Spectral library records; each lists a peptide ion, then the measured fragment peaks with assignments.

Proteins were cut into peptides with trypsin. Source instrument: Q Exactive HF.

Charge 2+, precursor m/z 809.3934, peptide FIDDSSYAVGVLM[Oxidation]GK
120.08: 1.00 imm F
129.10: 0.14 y1-H2O+
136.08: 0.09 imm Y
147.11: 0.06 y1+
204.13: 0.14 y2+
215.10: 0.06
217.08: 0.10
219.15: 0.90
245.08: 0.23
247.14: 0.25
270.18: 0.05 internal GVL
287.17: 0.12 y3-CH4SO+
314.10: 0.08
332.11: 0.11
351.17: 0.31 y3+
362.17: 0.29
383.12: 0.06
400.26: 0.16 y4-CH4SO+
401.13: 0.05
463.22: 0.05 a4+
464.25: 0.37 y4+
491.21: 0.06 b4+
556.35: 0.29 y6-CH4SO+
563.32: 0.07 y5+
620.34: 0.55 y6+
653.24: 0.05
655.41: 0.17 y7-CH4SO+
719.41: 0.27 y7+
726.45: 0.18 y8-CH4SO+
790.45: 0.28 y8+
889.51: 0.12 y9-CH4SO+
953.51: 0.13 y9+
976.55: 0.13 y10-CH4SO+
1040.55: 0.16 y10+
1063.58: 0.12 y11-CH4SO+
1127.58: 0.17 y11+
1192.62: 0.07
1256.63: 0.05
1307.65: 0.17
1371.65: 0.20
How sure: confident